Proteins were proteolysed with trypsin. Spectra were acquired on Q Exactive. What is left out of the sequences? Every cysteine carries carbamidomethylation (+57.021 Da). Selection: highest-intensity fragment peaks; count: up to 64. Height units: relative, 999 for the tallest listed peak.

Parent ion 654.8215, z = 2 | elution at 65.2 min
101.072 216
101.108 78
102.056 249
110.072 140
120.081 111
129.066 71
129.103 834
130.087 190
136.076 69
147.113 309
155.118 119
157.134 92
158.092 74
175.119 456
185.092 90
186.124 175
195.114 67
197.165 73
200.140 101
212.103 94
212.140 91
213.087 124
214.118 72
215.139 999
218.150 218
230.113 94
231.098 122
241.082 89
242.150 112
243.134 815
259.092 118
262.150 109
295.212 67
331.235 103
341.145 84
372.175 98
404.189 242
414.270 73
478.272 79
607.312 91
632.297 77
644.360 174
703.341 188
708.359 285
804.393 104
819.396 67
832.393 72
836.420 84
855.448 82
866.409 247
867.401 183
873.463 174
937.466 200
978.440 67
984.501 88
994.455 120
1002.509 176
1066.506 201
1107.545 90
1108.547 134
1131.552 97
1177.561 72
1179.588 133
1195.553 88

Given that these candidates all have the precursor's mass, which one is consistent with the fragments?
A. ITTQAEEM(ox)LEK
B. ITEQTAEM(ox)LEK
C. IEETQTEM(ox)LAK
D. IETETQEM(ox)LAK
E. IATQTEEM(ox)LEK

Answer: C

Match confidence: 99%
Ion assignments: {"147.113": "y1+", "218.150": "y2+", "331.235": "y3+", "478.272": "y4+", "607.312": "y5+", "708.359": "y6+", "836.420": "y7+", "937.466": "y8+", "1066.506": "y9+", "1195.553": "y10+", "243.134": "b2+", "372.175": "b3+", "129.103": "y1-H2O+", "130.087": "y1-NH3+", "414.270": "y4-CH4SO+", "644.360": "y6-CH4SO+", "819.396": "y7-NH3+", "873.463": "y8-CH4SO+", "1002.509": "y9-CH4SO+", "1131.552": "y10-CH4SO+", "215.139": "a2+", "101.072": "imm. Q", "101.108": "imm. K", "102.056": "imm. E"}
Probable second peptide in the scan: KALQYAIDNDR/2 at m/z 653.84, with y1+ 175.119, b2+ 200.140, y3+ 404.189, y5+ 632.297, y6+ 703.341, y8+ 994.455, y9+ 1107.545